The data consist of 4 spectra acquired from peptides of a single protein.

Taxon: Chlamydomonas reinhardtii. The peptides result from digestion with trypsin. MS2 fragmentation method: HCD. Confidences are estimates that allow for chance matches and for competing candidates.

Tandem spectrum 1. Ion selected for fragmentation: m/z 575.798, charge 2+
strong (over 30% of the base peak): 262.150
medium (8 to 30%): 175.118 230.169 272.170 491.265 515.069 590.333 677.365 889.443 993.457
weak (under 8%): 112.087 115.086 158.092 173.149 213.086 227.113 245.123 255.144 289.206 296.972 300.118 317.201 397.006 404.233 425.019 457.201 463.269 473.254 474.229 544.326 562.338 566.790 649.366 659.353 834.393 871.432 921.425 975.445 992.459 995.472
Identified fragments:
ion	m/z
y2	262.150
b7	889.443
b5	677.365
y1	175.118
b4	590.333
b3	491.265
intact tag	230.169
a4	562.338
y4-NH3	457.201
y1-NH3	158.092
b1	317.201
y2-NH3	245.123
R-NH3 immonium	112.087
b5-H2O	659.353
int. PD	213.086
a1	289.206
a3	463.269
b7-H2O	871.432
b2	404.233
int. SPD	300.118
b3-H2O	473.254
y4	474.229
a5	649.366
prec-H2O(2+)	566.790
y8	834.393
Rank 1: [TMT6plex]-SSSVSPDSR
Reliability: 99%

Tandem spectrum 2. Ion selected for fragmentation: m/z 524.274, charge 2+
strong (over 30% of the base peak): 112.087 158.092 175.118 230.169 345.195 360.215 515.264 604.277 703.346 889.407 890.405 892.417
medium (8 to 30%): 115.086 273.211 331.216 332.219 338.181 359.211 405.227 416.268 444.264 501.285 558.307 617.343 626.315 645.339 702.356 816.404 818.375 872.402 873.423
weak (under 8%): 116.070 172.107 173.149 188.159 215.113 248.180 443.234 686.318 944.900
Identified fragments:
ion	m/z
y8	703.346
b1	345.195
y1	175.118
intact tag	230.169
y1-NH3	158.092
R-NH3 immonium	112.087
y7	604.277
prec-H2O(2+)	515.264
b5	645.339
b4	558.307
b6	702.356
b3	501.285
b2	444.264
b7	816.404
a5	617.343
a2	416.268
b8	873.423
y8-NH3	686.318
y2-NH3	215.113
Rank 1: [TMT6plex]-DVGGSGNGR
Reliability: 99%

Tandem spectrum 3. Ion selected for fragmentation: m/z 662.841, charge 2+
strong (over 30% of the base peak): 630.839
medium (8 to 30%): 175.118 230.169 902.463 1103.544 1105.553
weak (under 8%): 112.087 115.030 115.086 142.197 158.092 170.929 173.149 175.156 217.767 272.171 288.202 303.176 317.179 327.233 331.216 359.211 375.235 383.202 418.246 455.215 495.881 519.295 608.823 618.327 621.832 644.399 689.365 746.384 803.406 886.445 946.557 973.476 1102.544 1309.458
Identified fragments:
ion	m/z
prec-CH4SO(2+)	630.839
y1	175.118
intact tag	230.169
y10-CH4SO	902.463
b7	803.406
a1	331.216
b5	689.365
b1	359.211
y2	288.202
b8-CH4SO	886.445
y3	375.235
b9-CH4SO	973.476
b4	618.327
y1-NH3	158.092
b6	746.384
R-NH3 immonium	112.087
a3	519.295
a2	418.246
Rank 1: [TMT6plex]-ESTAAGGM[Oxidation]SLR
Reliability: 99%

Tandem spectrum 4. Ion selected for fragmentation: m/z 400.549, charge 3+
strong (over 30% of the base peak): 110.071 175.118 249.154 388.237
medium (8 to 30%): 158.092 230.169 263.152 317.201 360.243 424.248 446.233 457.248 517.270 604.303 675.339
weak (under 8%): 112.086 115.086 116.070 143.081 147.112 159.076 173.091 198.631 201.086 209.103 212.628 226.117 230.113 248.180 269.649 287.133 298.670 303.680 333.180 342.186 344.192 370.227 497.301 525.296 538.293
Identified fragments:
ion	m/z
H immonium	110.071
b2	388.237
y1	175.118
b3(2+)	263.152
a2	360.243
b1	317.201
y6	604.303
y1-NH3	158.092
y4	446.233
intact tag	230.169
y5	517.270
y7	675.339
b5-H2O(2+)	333.180
R-NH3 immonium	112.086
int. ASA	230.113
int. AS	159.076
b3	525.296
a3	497.301
int. AA	143.081
y2-NH3	287.133
int. AA-CO	115.086
b4(2+)	298.670
int. AE	201.086
int. AH	209.103
int. AE-CO	173.091
b5(2+)	342.186
b2-H2O	370.227
Rank 1: [TMT6plex]-SAHASAAAER
Reliability: 99%

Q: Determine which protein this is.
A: Uncharacterized protein (CHLRE_01g034500v5, A0A2K3E742).